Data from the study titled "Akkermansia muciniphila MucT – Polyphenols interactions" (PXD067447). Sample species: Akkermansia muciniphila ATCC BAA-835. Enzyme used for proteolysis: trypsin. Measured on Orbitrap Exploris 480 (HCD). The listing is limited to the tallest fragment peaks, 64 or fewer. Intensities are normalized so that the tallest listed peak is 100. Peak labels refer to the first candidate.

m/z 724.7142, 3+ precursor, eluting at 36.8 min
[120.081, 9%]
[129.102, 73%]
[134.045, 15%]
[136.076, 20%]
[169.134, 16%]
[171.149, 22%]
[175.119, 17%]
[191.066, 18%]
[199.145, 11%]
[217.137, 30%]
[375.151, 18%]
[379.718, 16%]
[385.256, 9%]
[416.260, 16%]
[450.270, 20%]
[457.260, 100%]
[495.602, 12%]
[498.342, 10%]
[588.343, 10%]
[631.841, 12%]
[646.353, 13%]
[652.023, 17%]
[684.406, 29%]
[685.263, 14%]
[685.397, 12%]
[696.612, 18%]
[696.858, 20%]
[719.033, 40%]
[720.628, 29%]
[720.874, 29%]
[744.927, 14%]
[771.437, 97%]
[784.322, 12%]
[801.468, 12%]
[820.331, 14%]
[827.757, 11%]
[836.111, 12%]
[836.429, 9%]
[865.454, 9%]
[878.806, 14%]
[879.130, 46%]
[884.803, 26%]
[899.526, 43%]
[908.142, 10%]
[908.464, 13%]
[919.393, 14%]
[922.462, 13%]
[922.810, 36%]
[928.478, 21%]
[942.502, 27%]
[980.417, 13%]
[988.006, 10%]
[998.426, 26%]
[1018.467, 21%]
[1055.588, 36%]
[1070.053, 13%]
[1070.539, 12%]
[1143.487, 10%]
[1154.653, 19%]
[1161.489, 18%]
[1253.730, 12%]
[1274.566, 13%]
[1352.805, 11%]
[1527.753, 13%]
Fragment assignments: 134.045 (y1 +D), 191.066 (y2 +G), 375.151 (y4 +PS), 820.331 (y8), 919.393 (y9 +V), 1018.467 (y10 +V), 199.145 (b2 +VV), 942.502 (b8), 1055.588 (b9 +L), 1154.653 (b10 +V), 1253.730 (b11 +V), 1352.805 (b12 +V), 171.149 (a2), 719.033 (precursor-NH3^3), 120.081 (F immonium)
First choice: VVDIRPFDLVVVKDDSPSGD
Match confidence: 90%
Alternative assignments: none in contention
Modifications: none
Precursor mass error: +4.5 ppm
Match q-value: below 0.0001
Protein: NfeD-like C-terminal domain-containing protein (Amuc_1624, B2UM00)
Location: 459-478
Neutral mass: 2171.121 Da
Probably mixed in: ESDCHLVVDYLKSGELPLR (3+, m/z 725.04): 175.119 (y1), 385.256 (y3), 498.342 (y4), 684.406 (y6), 685.263 (b6), 771.437 (y7), 899.526 (y8), 998.426 (b9), 1161.489 (b10), 1274.566 (b11)